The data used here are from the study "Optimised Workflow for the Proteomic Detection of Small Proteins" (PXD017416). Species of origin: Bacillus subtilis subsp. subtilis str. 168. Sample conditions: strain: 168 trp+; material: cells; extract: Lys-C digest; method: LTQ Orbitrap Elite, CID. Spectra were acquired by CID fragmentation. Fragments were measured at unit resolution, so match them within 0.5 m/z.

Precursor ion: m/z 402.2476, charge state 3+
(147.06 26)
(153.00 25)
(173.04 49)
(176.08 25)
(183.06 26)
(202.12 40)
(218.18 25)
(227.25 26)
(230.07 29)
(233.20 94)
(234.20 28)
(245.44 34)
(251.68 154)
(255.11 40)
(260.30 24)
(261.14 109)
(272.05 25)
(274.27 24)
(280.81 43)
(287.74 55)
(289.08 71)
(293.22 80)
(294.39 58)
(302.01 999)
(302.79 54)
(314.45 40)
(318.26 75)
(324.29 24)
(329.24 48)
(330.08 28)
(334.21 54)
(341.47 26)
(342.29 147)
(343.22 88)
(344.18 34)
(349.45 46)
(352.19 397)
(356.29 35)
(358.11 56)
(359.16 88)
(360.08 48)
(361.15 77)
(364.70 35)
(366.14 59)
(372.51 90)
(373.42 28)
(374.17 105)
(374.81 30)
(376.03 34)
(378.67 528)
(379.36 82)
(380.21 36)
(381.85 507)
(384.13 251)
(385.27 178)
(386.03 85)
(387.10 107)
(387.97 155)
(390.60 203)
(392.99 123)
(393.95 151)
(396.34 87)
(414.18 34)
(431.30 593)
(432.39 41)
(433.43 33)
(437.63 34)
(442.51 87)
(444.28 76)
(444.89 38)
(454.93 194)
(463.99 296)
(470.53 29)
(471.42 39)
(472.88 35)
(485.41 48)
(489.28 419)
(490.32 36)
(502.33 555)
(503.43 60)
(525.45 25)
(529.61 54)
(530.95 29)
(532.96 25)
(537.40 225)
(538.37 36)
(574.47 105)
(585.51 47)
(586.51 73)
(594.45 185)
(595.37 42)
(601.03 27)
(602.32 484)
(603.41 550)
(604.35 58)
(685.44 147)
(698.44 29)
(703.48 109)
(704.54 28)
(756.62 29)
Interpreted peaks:
mz,ion
147.06,y1
233.20,a2
251.68,y4^2
261.14,b2
302.01,b5^2 or y5^2
318.26,y2
352.19,b6^2
378.67,b7-18^2
387.97,b7^2
396.34,parent-18^3
431.30,y3
432.39,y3 13C
463.99,y8-18^2
489.28,b4
490.32,b4 13C
502.33,y4
503.43,y4 13C
537.40,y9-18^2
602.32,b5
603.41,y5
604.35,y5 13C
685.44,b6-18
703.48,b6
704.54,b6 13C
Plausible peptides:
  LFEVITALK[+43.0058]K - 90%
Modified residues: carbamylation on K9
Calculated mass: 1203.7227 Da
Mass error: -1.4 ppm
Share of listed intensity explained: 55%
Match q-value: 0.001
Protein match: Ribose import ATP-binding protein RbsA (rbsA, P36947)
Location: 178-187
Species: Bacillus subtilis
Neutral mass: 1203.721 Da
Order not fixed by the main ion series: L1-F2, E3-V4